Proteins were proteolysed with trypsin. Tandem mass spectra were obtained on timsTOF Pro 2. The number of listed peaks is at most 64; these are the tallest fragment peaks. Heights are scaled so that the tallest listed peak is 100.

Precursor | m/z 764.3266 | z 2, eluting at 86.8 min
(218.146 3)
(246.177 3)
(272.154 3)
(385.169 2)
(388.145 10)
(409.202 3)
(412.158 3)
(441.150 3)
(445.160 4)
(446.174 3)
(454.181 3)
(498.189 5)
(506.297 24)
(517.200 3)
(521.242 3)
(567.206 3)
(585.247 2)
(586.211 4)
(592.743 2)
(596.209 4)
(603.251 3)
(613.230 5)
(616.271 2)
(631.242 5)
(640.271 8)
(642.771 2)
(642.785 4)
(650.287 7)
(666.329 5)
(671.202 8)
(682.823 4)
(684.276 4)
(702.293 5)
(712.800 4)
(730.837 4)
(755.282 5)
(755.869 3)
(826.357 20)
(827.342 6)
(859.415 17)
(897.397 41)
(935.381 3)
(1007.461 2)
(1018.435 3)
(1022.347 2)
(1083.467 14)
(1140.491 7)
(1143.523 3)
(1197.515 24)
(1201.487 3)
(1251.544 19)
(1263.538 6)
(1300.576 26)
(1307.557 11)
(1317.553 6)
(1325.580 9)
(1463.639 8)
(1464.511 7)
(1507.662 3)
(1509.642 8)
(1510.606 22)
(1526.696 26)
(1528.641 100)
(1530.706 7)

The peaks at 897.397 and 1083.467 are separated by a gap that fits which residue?
Gap: 186.070 | Match: tryptophan (W) | Residue mass: 186.079

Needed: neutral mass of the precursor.
Neutral mass: 1526.639 Da; formula: (m/z − 1.00728) × 2.

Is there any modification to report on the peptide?
Yes, it is modified: carbamidomethylation on C8 and carbamidomethylation on C9.

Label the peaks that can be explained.
246.18: y2, 506.30: y4, 666.33: y5, 826.36: y6, 897.40: y7, 1083.47: y8, 1140.49: y9, 1197.52: y10, 1325.58: y11, 388.15: b4, 445.16: b5, 631.24: b6, 702.29: b7, 1022.35: b9, 613.23: b6-H2O, 684.28: b7-H2O, 603.25: a6

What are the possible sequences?
1. DSQGGWAC(cam)C(cam)PYVK 99%

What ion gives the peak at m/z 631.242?
The peak at m/z 631.242 is the ion b6, which here means the first 6 residues (DSQGGW), charge 1+.

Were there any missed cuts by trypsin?
The peptide contains none.

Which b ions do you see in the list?
b4, b5, b6, b7 and b9.